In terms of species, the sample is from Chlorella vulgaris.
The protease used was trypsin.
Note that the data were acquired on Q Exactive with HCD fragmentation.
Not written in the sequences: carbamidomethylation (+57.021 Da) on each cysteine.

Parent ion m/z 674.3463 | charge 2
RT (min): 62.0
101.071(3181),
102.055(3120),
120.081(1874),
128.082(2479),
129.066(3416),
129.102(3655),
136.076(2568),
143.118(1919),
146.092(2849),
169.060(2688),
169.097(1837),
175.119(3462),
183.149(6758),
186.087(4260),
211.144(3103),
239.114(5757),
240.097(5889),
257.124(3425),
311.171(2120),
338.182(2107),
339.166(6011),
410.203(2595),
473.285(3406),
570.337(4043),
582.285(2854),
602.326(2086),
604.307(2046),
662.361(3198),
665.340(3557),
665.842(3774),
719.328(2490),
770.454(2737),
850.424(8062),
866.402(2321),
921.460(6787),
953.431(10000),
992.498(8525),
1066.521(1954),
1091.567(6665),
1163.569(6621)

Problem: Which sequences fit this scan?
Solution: QQVAAGMGIYGPR [0.99]

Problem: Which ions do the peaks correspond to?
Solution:
101.071  a1
129.066  internal-AG
136.076  imm(Y)
175.119  y1
239.114  b2-H2O
240.097  b2-NH3
257.124  b2
338.182  b3-H2O
339.166  b3-NH3
410.203  b4-NH3
662.361  y6
665.340  prec-H2O²⁺
665.842  prec-H2O²⁺+i
850.424  y8
921.460  y9
992.498  y10
1091.567  y11
Probable second peptide in the scan: GQPLSFDEAAASR (2+), giving b2 186.087, y6 604.307, y7 719.328, y8 866.402, y9 953.431, y10 1066.521, y11 1163.569